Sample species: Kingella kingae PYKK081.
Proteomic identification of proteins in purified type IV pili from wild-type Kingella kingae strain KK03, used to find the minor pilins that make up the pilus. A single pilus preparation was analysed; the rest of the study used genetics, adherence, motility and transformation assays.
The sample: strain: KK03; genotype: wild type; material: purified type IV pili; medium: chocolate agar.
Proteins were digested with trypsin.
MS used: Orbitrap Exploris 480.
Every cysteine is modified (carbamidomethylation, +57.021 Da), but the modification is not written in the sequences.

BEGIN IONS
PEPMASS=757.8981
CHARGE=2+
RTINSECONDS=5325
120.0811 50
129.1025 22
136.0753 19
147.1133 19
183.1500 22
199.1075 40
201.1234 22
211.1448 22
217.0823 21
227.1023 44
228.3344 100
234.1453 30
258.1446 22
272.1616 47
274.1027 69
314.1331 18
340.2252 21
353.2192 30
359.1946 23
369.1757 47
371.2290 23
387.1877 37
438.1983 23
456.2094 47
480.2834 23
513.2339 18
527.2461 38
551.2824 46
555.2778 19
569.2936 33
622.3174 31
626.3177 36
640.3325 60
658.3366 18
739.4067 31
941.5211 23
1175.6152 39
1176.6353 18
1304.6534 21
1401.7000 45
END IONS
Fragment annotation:
y1: 147.11
y2: 234.15
y4: 480.28
y9: 941.52
y11: 1175.62
y12: 1304.65
y13: 1401.70
b2: 211.14
y1-H2O: 129.10
a2: 183.15
internal-SVA: 258.14
internal-PES: 314.13
imm F: 120.08
Ranking:
#1 LPESFGSVAFFVSK [99%]
Elemental formula: C73H107N15O20 | Theoretical neutral mass: 1513.7817 Da | Order not fixed by the main ion series: S4-F5, G6-F10, F11-V12